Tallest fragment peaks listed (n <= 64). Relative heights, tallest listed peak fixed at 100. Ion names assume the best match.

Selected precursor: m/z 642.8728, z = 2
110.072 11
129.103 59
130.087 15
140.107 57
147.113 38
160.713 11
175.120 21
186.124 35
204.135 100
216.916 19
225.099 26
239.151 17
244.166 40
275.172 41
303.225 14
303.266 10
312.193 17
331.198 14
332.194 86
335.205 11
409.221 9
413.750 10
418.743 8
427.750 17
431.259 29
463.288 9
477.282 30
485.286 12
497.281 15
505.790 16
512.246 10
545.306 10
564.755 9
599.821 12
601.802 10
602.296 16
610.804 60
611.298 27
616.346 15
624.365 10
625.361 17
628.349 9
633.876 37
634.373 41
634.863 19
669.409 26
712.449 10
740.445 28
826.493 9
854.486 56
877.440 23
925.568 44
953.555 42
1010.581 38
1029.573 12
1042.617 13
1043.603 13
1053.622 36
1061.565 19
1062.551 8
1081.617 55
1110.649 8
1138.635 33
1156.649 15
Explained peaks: 147.113 y1+; 204.135 y2+; 275.172 y3+; 332.194 y4+; 431.259 y5+; 545.306 y6+; 616.346 y7+; 1029.573 y11+; 485.286 b5+; 669.409 b6+; 335.205 b6++; 740.445 b7+; 854.486 b8+; 427.750 b8++; 953.555 b9+; 477.282 b9++; 1010.581 b10+; 505.790 b10++; 1081.617 b11+; 1138.635 b12+; 129.103 y1-H2O+; 130.087 y1-NH3+; 186.124 y2-H2O+; 239.151 b2-NH3+; 418.743 b8-H2O++; 497.281 b10-NH3++; 712.449 a7+; 826.493 a8+; 1053.622 a11+; 1110.649 a12+
Candidate: VRGTAK[Propionyl]ANVGAGK - fairly confident, 90%
Modified residues: propionylation on K6
Formula: C54H97N19O17
Monoisotopic mass: 1283.7310 Da
Error: +0.0 ppm
Explained intensity: 57%
Cleavages seen: 9 of 12
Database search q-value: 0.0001
Protein match: Small ribosomal subunit protein eS24 (RPS24, P62847)
Location: 117-129
Taxon: Homo sapiens
Order not fixed by the main ion series: V1-R2, G3-A5

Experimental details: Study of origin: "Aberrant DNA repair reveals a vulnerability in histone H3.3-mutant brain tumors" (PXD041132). The biological source of the sample is Homo sapiens. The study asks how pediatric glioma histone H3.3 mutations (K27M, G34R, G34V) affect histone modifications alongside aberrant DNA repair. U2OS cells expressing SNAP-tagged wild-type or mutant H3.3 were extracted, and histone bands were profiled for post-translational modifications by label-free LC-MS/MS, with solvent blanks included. Experimental condition: strain: U2OS; material: cells (histone gel bands from total extract). Proteolysis was carried out with trypsin. The spectra come from Q Exactive HF, and fragmentation was by HCD.